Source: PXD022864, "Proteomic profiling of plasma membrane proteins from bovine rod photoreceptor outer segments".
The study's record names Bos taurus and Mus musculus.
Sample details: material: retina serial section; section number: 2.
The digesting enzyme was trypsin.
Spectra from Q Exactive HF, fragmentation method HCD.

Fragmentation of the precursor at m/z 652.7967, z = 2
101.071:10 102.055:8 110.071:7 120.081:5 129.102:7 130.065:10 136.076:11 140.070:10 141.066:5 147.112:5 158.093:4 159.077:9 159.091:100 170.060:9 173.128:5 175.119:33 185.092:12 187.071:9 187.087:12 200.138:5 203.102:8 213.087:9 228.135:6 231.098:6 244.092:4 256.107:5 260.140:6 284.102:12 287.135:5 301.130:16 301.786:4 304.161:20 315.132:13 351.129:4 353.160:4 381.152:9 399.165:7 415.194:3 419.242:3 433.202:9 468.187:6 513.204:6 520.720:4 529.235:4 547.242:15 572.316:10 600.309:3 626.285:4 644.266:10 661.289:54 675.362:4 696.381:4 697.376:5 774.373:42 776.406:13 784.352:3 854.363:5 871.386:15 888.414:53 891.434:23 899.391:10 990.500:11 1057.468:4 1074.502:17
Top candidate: ETWNLNNEER
Assignment confidence: 0.99
Molecular formula: C54H81N17O21 | Error: -0.3 ppm | Bonds covered: 8 of 9 | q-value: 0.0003 | Protein: Aryl-hydrocarbon-interacting protein-like 1 (Aipl1, Q924K1) | Residues: 165-174 | Organism: Mus musculus | Neutral mass: 1303.579 Da | Order taken from the database: E1-T2
Explained peaks: 102.055 = a1, 158.093 = y1-NH3, 159.091 = imm W, 175.119 = y1, 200.138 = internal NL-CO, 203.102 = a2, 213.087 = b2-H2O, 228.135 = internal NL, 231.098 = b2, 244.092 = internal NE, 287.135 = y2-NH3, 301.130 = internal WN, 304.161 = y2, 399.165 = b3-H2O, 415.194 = y3-H2O, 433.202 = y3, 513.204 = b4-H2O, 529.235 = y4-H2O, 547.242 = y4, 644.266 = y5-NH3, 661.289 = y5, 774.373 = y6, 871.386 = y7-NH3, 888.414 = y7, 1057.468 = y8-NH3, 1074.502 = y8